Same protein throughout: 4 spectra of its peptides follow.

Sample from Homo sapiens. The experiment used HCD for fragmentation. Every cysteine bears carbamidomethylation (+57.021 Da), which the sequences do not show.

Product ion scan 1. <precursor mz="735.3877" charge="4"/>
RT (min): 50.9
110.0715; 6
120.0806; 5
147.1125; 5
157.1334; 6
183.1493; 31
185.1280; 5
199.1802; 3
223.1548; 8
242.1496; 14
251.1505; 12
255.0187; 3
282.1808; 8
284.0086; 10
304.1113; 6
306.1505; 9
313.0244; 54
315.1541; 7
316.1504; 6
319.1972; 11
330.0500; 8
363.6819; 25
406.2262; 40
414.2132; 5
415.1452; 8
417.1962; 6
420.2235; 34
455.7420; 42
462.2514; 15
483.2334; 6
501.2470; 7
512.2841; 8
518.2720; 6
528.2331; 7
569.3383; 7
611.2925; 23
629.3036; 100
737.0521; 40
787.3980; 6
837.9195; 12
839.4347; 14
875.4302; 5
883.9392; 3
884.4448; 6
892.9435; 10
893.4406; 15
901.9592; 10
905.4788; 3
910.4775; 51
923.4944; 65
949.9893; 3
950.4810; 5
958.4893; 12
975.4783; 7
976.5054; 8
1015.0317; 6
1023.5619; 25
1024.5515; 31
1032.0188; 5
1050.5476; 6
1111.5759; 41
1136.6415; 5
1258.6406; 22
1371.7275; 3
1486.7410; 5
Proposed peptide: HIYSQPIAILQTSDLFSTPEQLHTAK [99%]
Peak identities:
110.0715; 6 = imm(H)
120.0806; 5 = imm(F)
147.1125; 5 = y1
157.1334; 6 = internal IA-CO
183.1493; 31 = n/a
185.1280; 5 = internal IA
199.1802; 3 = n/a
223.1548; 8 = a2
242.1496; 14 = internal LQ
251.1505; 12 = b2
255.0187; 3 = n/a
282.1808; 8 = internal PIA
284.0086; 10 = n/a
304.1113; 6 = internal TSD
306.1505; 9 = b5-H2O^2+
313.0244; 54 = n/a
315.1541; 7 = b5^2+
316.1504; 6 = internal SDL
319.1972; 11 = y3
330.0500; 8 = n/a
363.6819; 25 = b6^2+
406.2262; 40 = n/a
414.2132; 5 = b3
415.1452; 8 = n/a
417.1962; 6 = internal TSDL
420.2235; 34 = b7^2+
455.7420; 42 = b8^2+
462.2514; 15 = y8^2+
483.2334; 6 = b4-H2O
501.2470; 7 = b4
512.2841; 8 = b9^2+
518.2720; 6 = n/a
528.2331; 7 = n/a
569.3383; 7 = y5
611.2925; 23 = b5-H2O
629.3036; 100 = b5
737.0521; 40 = n/a
787.3980; 6 = y14^2+
837.9195; 12 = y15^2+
839.4347; 14 = b7
875.4302; 5 = n/a
883.9392; 3 = n/a
884.4448; 6 = n/a
892.9435; 10 = y16-H2O^2+
893.4406; 15 = y16-H2O^2+ isotope
901.9592; 10 = n/a
905.4788; 3 = y8-H2O
910.4775; 51 = b8
923.4944; 65 = y8
949.9893; 3 = n/a
950.4810; 5 = n/a
958.4893; 12 = y17^2+
975.4783; 7 = n/a
976.5054; 8 = n/a
1015.0317; 6 = y18^2+
1023.5619; 25 = b9
1024.5515; 31 = y9
1032.0188; 5 = n/a
1050.5476; 6 = y19^2+
1111.5759; 41 = y10
1136.6415; 5 = b10
1258.6406; 22 = y11
1371.7275; 3 = y12
1486.7410; 5 = y13

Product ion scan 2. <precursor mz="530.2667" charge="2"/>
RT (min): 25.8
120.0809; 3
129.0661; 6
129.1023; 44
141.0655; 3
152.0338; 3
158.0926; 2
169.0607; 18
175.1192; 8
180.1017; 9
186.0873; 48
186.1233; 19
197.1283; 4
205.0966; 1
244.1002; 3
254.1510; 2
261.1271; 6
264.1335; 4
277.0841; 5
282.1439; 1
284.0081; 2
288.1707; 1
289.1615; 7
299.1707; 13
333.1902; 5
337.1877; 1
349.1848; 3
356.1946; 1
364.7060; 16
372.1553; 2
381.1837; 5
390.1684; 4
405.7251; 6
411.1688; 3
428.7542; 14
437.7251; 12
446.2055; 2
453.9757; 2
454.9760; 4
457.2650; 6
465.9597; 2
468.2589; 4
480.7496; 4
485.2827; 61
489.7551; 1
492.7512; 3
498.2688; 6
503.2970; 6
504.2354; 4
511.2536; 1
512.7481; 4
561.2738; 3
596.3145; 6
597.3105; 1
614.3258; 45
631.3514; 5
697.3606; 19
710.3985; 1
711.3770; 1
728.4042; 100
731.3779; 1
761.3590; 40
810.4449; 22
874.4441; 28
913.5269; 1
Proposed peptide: GQLM(+15.99)EPVNR [99%]
Peak identities:
120.0809; 3 = n/a
129.0661; 6 = n/a
129.1023; 44 = n/a
141.0655; 3 = n/a
152.0338; 3 = n/a
158.0926; 2 = a2
169.0607; 18 = b2-NH3
175.1192; 8 = y1
180.1017; 9 = n/a
186.0873; 48 = b2
186.1233; 19 = n/a
197.1283; 4 = internal PV
205.0966; 1 = n/a
244.1002; 3 = n/a
254.1510; 2 = n/a
261.1271; 6 = internal LM(+15.99)
264.1335; 4 = n/a
277.0841; 5 = internal M(+15.99)E
282.1439; 1 = b3-NH3
284.0081; 2 = n/a
288.1707; 1 = n/a
289.1615; 7 = y2
299.1707; 13 = b3
333.1902; 5 = n/a
337.1877; 1 = n/a
349.1848; 3 = y6-CH4SO^2+
356.1946; 1 = n/a
364.7060; 16 = n/a
372.1553; 2 = internal LM(+15.99)E-H2O
381.1837; 5 = y6^2+
390.1684; 4 = internal LM(+15.99)E
405.7251; 6 = y7-CH4SO^2+
411.1688; 3 = n/a
428.7542; 14 = n/a
437.7251; 12 = y7^2+
446.2055; 2 = b4
453.9757; 2 = n/a
454.9760; 4 = n/a
457.2650; 6 = n/a
465.9597; 2 = n/a
468.2589; 4 = y4-NH3
480.7496; 4 = n/a
485.2827; 61 = y4
489.7551; 1 = n/a
492.7512; 3 = y8-H2O^2+
498.2688; 6 = precursor-CH4SO^2+
503.2970; 6 = n/a
504.2354; 4 = n/a
511.2536; 1 = b5-CH4SO
512.7481; 4 = n/a
561.2738; 3 = n/a
596.3145; 6 = y5-H2O
597.3105; 1 = n/a
614.3258; 45 = y5
631.3514; 5 = n/a
697.3606; 19 = y6-CH4SO
710.3985; 1 = n/a
711.3770; 1 = n/a
728.4042; 100 = n/a
731.3779; 1 = n/a
761.3590; 40 = y6
810.4449; 22 = y7-CH4SO
874.4441; 28 = y7
913.5269; 1 = n/a

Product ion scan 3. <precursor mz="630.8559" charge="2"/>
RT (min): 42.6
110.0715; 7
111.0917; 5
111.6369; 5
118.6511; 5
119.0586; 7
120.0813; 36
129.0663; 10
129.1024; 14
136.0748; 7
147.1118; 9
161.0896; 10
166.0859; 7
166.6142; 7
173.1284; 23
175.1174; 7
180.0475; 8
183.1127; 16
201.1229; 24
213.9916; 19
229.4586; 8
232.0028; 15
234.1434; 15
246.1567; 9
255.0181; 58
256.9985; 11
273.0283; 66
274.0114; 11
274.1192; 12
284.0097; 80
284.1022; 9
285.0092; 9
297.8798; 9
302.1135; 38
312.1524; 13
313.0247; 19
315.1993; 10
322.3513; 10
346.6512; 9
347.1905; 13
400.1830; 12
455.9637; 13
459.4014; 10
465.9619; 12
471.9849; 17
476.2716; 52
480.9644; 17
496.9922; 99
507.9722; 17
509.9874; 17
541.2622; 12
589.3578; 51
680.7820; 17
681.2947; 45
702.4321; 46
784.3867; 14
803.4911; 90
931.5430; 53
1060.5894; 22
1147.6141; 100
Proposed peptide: ISEQTLLELSK [99%]
Peak identities:
110.0715; 7 = n/a
111.0917; 5 = n/a
111.6369; 5 = n/a
118.6511; 5 = n/a
119.0586; 7 = n/a
120.0813; 36 = n/a
129.0663; 10 = n/a
129.1024; 14 = y1-H2O
136.0748; 7 = n/a
147.1118; 9 = y1
161.0896; 10 = n/a
166.0859; 7 = n/a
166.6142; 7 = n/a
173.1284; 23 = a2
175.1174; 7 = n/a
180.0475; 8 = n/a
183.1127; 16 = b2-H2O
201.1229; 24 = b2
213.9916; 19 = n/a
229.4586; 8 = n/a
232.0028; 15 = n/a
234.1434; 15 = y2
246.1567; 9 = n/a
255.0181; 58 = n/a
256.9985; 11 = n/a
273.0283; 66 = n/a
274.0114; 11 = n/a
274.1192; 12 = n/a
284.0097; 80 = n/a
284.1022; 9 = n/a
285.0092; 9 = n/a
297.8798; 9 = n/a
302.1135; 38 = n/a
312.1524; 13 = b3-H2O
313.0247; 19 = n/a
315.1993; 10 = n/a
322.3513; 10 = n/a
346.6512; 9 = n/a
347.1905; 13 = n/a
400.1830; 12 = n/a
455.9637; 13 = n/a
459.4014; 10 = n/a
465.9619; 12 = n/a
471.9849; 17 = n/a
476.2716; 52 = y4
480.9644; 17 = n/a
496.9922; 99 = n/a
507.9722; 17 = n/a
509.9874; 17 = n/a
541.2622; 12 = b5-H2O
589.3578; 51 = y5
680.7820; 17 = n/a
681.2947; 45 = n/a
702.4321; 46 = y6
784.3867; 14 = n/a
803.4911; 90 = y7
931.5430; 53 = y8
1060.5894; 22 = y9
1147.6141; 100 = y10

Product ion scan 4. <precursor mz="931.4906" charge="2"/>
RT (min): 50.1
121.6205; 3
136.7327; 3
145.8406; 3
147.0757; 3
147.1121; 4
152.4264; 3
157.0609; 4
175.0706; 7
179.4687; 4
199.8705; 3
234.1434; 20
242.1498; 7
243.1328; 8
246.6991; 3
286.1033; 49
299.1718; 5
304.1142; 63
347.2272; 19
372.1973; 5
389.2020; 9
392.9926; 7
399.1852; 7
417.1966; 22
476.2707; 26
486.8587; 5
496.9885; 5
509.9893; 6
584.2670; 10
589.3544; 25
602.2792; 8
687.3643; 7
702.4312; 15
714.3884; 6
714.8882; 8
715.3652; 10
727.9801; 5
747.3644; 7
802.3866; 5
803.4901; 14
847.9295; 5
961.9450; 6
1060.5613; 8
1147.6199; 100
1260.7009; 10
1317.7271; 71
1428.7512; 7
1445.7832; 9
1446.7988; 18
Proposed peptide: SSELQGISEQTLLELSK [99%]
Peak identities:
121.6205; 3 = n/a
136.7327; 3 = n/a
145.8406; 3 = n/a
147.0757; 3 = a2
147.1121; 4 = y1
152.4264; 3 = n/a
157.0609; 4 = b2-H2O
175.0706; 7 = b2
179.4687; 4 = n/a
199.8705; 3 = n/a
234.1434; 20 = y2
242.1498; 7 = internal LQ
243.1328; 8 = internal EL
246.6991; 3 = n/a
286.1033; 49 = b3-H2O
299.1718; 5 = internal LQG
304.1142; 63 = b3
347.2272; 19 = y3
372.1973; 5 = n/a
389.2020; 9 = a4
392.9926; 7 = n/a
399.1852; 7 = b4-H2O
417.1966; 22 = b4
476.2707; 26 = y4
486.8587; 5 = n/a
496.9885; 5 = n/a
509.9893; 6 = n/a
584.2670; 10 = b6-H2O
589.3544; 25 = y5
602.2792; 8 = b6
687.3643; 7 = a7
702.4312; 15 = y6
714.3884; 6 = y13-H2O^2+
714.8882; 8 = y13-NH3^2+
715.3652; 10 = b7
727.9801; 5 = n/a
747.3644; 7 = n/a
802.3866; 5 = b8
803.4901; 14 = y7
847.9295; 5 = n/a
961.9450; 6 = n/a
1060.5613; 8 = n/a
1147.6199; 100 = y10
1260.7009; 10 = y11
1317.7271; 71 = y12
1428.7512; 7 = y13-NH3
1445.7832; 9 = y13
1446.7988; 18 = n/a

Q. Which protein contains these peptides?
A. Protein FAM171B (FAM171B, Q6P995).

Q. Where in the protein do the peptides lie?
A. HIYSQPIAILQTSDLFSTPEQLHTAK (533-558), GQLMEPVNR (571-579), SSELQGISEQTLLELSK (647-663), ISEQTLLELSK (653-663).

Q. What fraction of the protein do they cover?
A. That is 52 of 826 residues, so 6%.